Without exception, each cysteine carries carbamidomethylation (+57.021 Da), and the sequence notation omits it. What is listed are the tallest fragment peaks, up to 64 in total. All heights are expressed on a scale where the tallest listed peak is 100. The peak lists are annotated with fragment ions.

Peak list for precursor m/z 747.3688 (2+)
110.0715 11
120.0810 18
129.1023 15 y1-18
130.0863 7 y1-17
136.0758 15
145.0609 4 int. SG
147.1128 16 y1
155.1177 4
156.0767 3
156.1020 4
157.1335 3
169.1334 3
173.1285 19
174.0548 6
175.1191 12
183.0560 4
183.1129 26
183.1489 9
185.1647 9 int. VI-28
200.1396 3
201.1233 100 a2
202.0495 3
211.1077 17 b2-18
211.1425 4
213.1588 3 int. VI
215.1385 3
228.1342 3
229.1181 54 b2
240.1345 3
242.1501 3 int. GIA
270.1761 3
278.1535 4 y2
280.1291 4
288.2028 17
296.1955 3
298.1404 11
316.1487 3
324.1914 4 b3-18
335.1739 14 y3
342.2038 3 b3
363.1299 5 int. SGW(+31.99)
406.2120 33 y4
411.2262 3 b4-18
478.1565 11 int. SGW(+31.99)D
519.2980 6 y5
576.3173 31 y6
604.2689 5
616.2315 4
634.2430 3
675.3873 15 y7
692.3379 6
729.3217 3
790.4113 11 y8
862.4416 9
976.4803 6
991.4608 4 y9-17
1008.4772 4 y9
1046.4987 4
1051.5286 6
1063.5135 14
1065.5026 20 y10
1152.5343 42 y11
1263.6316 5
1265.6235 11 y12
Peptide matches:
  EVISGW(+31.99)DVGIAGMK (90%)
Molecular formula: C65H104N16O22S
Calculated monoisotopic mass: 1492.7232 Da
Precursor error: -0.1 ppm
Explained intensity: 63%
Cleavages seen: 12 of 13
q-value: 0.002
Neutral mass: 1492.723 Da
Order not fixed by the main ion series: E1-V2

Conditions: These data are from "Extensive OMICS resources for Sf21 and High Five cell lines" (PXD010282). The study covers Spodoptera frugiperda and Trichoplusia ni. The proteins were cleaved with trypsin. The peak lists were processed by MaxQuant, which moves fragments of known charge to their 1+ m/z.